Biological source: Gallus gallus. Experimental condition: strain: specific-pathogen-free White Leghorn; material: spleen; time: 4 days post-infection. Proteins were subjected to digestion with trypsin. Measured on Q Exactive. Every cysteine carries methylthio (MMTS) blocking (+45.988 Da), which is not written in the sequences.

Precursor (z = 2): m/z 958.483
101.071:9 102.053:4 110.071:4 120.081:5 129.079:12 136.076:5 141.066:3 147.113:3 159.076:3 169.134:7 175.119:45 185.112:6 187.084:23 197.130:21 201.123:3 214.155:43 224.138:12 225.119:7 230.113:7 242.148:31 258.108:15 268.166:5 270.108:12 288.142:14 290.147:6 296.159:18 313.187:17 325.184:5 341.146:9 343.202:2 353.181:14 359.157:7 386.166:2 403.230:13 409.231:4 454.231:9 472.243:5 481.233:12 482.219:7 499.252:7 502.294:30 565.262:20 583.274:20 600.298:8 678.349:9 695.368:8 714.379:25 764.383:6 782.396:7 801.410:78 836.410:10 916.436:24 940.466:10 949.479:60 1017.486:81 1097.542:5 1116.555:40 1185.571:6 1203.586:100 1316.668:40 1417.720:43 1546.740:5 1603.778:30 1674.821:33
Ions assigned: 175.119: y1 +R, 290.147: y2 +D, 403.230: y3 +L, 502.294: y4 +V, 714.379: y6 +PD, 801.410: y7 +S, 916.436: y8 +D, 1017.486: y9 +T, 1116.555: y10 +V, 1203.586: y11 +S, 1316.668: y12 +L, 1417.720: y13 +T, 1603.778: y15 +GE, 1674.821: y16 +A, 242.148: b2 +QL, 313.187: b3 +A, 499.252: b5 +GE, 600.298: b6 +T, 224.138: b2-H2O, 296.159: b3-NH3, 353.181: b4-NH3, 583.274: b6-NH3, 695.368: b7-H2O, 1097.542: b11-H2O, 1185.571: b12-NH3, 101.071: a1, 214.155: a2, 949.479: prec-H2O++, 201.123: internal LS, 258.108: internal AGE, 359.157: internal AGET
Possible identities:
* QLAGETLSVTDSPDVLDR (confidence 0.99)
Molecular formula: C80H134N22O32
Taxon: Gallus gallus
Measured neutral mass: 1914.951 Da
Residues whose order the peaks leave open: Q1-L2, G4-E5, P13-D14